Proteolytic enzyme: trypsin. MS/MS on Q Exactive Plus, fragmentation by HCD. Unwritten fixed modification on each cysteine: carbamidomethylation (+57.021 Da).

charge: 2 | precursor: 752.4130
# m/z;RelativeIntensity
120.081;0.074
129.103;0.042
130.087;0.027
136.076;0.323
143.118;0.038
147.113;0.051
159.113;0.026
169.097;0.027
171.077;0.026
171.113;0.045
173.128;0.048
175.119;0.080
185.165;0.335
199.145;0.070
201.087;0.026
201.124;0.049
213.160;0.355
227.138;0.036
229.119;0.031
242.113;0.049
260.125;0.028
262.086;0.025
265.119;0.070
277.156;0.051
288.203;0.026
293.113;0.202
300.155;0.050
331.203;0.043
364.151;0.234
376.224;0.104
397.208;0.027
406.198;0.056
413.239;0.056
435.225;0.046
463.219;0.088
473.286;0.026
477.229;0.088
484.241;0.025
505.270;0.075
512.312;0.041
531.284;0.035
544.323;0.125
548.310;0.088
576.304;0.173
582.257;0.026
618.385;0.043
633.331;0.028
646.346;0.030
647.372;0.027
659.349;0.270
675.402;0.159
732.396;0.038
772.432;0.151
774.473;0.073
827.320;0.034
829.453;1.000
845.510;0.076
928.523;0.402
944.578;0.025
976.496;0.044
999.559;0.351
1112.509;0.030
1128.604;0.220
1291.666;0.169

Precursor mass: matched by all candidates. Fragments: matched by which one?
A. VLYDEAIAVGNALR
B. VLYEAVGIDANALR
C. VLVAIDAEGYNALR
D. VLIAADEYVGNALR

VLYEAVGIDANALR, option B. Matching b and y ions: 8 for A, 16 for B, 6 for C and 6 for D.

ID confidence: 0.99
What each peak is: 829.45 [y8+]; 928.52 [y9+]; 213.16 [b2+]; 999.56 [y10+]; 185.17 [a2+]; 136.08 [imm Y]; 659.35 [y6+]; 364.15 [YEA internal]; 1128.60 [y11+]; 293.11 [YE internal]; 576.30 [b5+]; 1291.67 [y12+]; 772.43 [y7+]; 544.32 [y5+]; 376.22 [b3+]; 463.22 [YEAV internal]; 548.31 [a5+]; 175.12 [y1+]; 505.27 [b4+]; 265.12 [YE-CO internal]; 406.20 [LYE internal]; 277.16 [LY internal]; 300.16 [EAV internal]; 201.12 [ID-CO internal]; 171.11 [AV internal]; 143.12 [AV-CO internal]; 732.40 [b7+]; 229.12 [ID internal]; 201.09 [EA internal]; 473.29 [y4+]; 288.20 [y2+]